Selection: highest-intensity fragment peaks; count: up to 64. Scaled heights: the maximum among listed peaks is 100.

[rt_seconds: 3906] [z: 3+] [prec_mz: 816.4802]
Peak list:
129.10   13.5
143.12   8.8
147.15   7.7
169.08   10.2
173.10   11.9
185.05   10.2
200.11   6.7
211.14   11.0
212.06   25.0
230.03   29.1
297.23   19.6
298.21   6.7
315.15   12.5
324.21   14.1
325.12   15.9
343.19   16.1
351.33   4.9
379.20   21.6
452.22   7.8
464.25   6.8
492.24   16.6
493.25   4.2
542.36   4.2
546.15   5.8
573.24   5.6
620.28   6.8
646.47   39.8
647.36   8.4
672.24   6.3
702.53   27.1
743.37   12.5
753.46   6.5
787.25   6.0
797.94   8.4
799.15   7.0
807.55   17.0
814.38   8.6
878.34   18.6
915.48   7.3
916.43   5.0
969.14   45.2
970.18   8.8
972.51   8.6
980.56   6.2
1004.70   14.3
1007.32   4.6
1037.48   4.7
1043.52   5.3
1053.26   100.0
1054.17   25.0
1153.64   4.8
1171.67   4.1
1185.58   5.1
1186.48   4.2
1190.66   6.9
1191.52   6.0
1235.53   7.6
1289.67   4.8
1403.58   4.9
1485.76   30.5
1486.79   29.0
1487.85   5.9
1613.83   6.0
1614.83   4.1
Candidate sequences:
1. AASIPAPLIKPVVFAGKDVTEPVK | high, 99%
Mods: none | Chemical formula: C115H191N27O31 | Theoretical neutral mass: 2446.4199 Da | Precursor error: -0.5 ppm | Matched intensity: 62% | Bond coverage: 15 of 23 | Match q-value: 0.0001 | Order not fixed by the main ion series: I4-P5, P7-I9, P11-V12, T20-V23
Explained peaks:
  147.15 y1
  573.24 y5
  672.24 y6
  787.25 y7
  915.48 y8
  972.51 y9
  1043.52 y10
  1190.66 y11
  1289.67 y12
  1485.76 y14
  743.37 y14++
  1613.83 y15
  807.55 y15++
  969.14 y18++
  646.47 y18+++
  1004.70 y19++
  143.12 b2
  230.03 b3
  129.10 y1-H2O
  212.06 b3-H2O
  315.15 a4
  325.12 b4-H2O or y3-H2O
  343.19 y3 or b4
  702.53 y20+++ or b21+++
  1053.26 y20++ or b21++
  916.43 y8 M+1
  1191.52 y11 M+1
  1486.79 y14 M+1
  1614.83 y15 M+1

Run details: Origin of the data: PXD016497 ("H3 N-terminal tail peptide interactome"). The biological source of the sample is Xenopus laevis. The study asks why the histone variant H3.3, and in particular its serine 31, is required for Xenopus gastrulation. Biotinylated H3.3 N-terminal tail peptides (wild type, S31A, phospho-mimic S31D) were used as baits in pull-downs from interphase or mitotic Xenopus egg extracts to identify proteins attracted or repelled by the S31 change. Recorded for this sample: material: egg extract; extract: biotinylated H3.3 N-terminal tail peptide pull-down, streptavidin beads. The digesting enzyme was trypsin. The fragmentation method was HCD, and the measurements were made on Orbitrap Fusion. MS2 resolution: low (0.5 m/z tolerance).